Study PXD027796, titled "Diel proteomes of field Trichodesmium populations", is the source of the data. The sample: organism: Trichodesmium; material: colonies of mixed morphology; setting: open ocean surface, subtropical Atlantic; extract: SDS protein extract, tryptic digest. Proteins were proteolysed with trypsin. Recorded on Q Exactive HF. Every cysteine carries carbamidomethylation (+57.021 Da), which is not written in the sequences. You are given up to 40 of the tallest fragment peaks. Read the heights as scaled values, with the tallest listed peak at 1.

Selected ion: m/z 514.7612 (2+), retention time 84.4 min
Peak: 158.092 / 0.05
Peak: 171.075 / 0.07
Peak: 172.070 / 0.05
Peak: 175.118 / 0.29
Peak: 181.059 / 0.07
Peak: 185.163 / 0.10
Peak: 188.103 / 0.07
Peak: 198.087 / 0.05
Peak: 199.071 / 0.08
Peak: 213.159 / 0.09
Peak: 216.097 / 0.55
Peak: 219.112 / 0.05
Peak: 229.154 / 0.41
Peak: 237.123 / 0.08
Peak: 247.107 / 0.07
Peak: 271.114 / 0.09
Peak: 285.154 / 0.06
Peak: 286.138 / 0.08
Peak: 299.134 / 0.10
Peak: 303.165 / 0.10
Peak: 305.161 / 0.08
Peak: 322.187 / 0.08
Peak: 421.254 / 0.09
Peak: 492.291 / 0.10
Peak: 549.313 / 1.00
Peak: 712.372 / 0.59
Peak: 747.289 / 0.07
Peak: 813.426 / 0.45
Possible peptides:
#1 TNTYGAVFR	99%
Chemical formula: C46H69N13O14 | Precursor mass error: -0.8 ppm | Bonds covered: 7 of 8 | Residues the ladder does not order: T1-N2
Peak identities:
Peak: 158.092 / 0.05 y1-NH3+
Peak: 171.075 / 0.07 unknown
Peak: 172.070 / 0.05 unknown
Peak: 175.118 / 0.29 y1+
Peak: 181.059 / 0.07 unknown
Peak: 185.163 / 0.10 unknown
Peak: 188.103 / 0.07 a2+
Peak: 198.087 / 0.05 b2-H2O+
Peak: 199.071 / 0.08 b2-NH3+
Peak: 213.159 / 0.09 unknown
Peak: 216.097 / 0.55 b2+
Peak: 219.112 / 0.05 unknown
Peak: 229.154 / 0.41 unknown
Peak: 237.123 / 0.08 unknown
Peak: 247.107 / 0.07 unknown
Peak: 271.114 / 0.09 unknown
Peak: 285.154 / 0.06 unknown
Peak: 286.138 / 0.08 unknown
Peak: 299.134 / 0.10 b3-H2O+
Peak: 303.165 / 0.10 unknown
Peak: 305.161 / 0.08 y2-NH3+
Peak: 322.187 / 0.08 y2+
Peak: 421.254 / 0.09 y3+
Peak: 492.291 / 0.10 y4+
Peak: 549.313 / 1.00 y5+
Peak: 712.372 / 0.59 y6+
Peak: 747.289 / 0.07 unknown
Peak: 813.426 / 0.45 y7+